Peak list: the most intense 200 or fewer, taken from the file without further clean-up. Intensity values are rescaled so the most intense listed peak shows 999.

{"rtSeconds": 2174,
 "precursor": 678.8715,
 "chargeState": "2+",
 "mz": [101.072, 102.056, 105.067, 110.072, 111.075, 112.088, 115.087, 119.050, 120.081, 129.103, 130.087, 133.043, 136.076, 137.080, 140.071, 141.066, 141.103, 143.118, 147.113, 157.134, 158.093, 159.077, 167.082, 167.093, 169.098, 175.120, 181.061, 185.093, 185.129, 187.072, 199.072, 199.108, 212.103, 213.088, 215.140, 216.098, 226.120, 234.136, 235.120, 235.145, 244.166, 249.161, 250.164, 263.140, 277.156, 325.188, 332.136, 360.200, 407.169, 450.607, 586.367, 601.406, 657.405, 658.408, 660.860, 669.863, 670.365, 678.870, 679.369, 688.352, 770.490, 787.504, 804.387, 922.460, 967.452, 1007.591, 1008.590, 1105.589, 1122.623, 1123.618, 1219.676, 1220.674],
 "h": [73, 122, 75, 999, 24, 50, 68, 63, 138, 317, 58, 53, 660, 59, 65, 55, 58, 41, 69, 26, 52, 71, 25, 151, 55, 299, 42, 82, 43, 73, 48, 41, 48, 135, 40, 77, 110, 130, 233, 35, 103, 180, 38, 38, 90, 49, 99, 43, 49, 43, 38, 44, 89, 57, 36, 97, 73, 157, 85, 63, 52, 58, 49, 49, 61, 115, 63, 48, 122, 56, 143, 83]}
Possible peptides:
1. HPD[Carbamidomethyl]YSVSLLLR, 50%
2. anything else, 50%
Measured neutral mass: 1355.728 Da
Peak identities: 175.12 (y1+) | 601.41 (y5+) | 787.50 (y7+) | 1122.62 (y9+) | 1219.68 (y10+) | 235.12 (b2+) | 407.17 (b3+) | 158.09 (y1-NH3+) | 1105.59 (y9-NH3+) | 669.86 (precursor-H2O++) | 678.87 (precursor++) | 110.07 (immonium H) | 112.09 (immonium R-NH3) | 136.08 (immonium Y) | 111.08 (immonium H iso1) | 137.08 (immonium Y iso1) | 670.37 (precursor-H2O++ iso1) | 679.37 (precursor++ iso1) | 1123.62 (y9+ iso1) | 1220.67 (y10+ iso1)

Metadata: Biological source: Equus caballus. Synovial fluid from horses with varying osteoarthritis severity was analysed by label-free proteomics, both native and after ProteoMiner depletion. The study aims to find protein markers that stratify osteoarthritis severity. Sample details: material: synovial fluid; extract: native (no depletion). The proteins had been digested by trypsin. Measurements were performed with Q Exactive as the instrument.